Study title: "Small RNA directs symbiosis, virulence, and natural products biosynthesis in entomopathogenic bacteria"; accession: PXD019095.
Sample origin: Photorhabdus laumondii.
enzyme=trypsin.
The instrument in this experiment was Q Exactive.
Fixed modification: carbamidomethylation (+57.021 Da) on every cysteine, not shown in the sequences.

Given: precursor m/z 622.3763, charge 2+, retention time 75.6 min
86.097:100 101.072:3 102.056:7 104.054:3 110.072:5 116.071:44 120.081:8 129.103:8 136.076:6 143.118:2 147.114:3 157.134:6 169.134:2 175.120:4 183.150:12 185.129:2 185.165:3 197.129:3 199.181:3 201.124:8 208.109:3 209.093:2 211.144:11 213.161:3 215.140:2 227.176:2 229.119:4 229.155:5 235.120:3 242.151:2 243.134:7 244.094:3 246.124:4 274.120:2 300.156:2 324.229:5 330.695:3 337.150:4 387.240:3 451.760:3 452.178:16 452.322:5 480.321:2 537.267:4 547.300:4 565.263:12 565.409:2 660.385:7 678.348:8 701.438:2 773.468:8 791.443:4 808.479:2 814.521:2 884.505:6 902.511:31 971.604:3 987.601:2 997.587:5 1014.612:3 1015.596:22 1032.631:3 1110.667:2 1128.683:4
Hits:
#1 HPLQALLEIIP, probability 0.99
Formula: C59H98N14O15 | Precursor mass error: +3.6 ppm | Intensity explained: 66%
Identified fragments: L/I immonium 86.10; y1+ 116.07; b8+ 902.51; b9+ 1015.60; y2-H2O+ 211.14; b7+ 773.47; b6+ 660.39; E immonium 102.06; LE internal 243.13; b8-H2O+ 884.51; AL-CO internal 157.13; y3-H2O+ 324.23; b9-H2O+ 997.59; y2+ 229.16; H immonium 110.07; b5+ 547.30; b10+ 1128.68; b6++ 330.70; b8++ 451.76; b7++ 387.24; LL-CO internal 199.18; Q immonium 101.07; b2+ 235.12; LE-CO internal 215.14; LL internal 227.18; a9+ 987.60; b10-H2O+ 1110.67; LQ internal 242.15; AL internal 185.13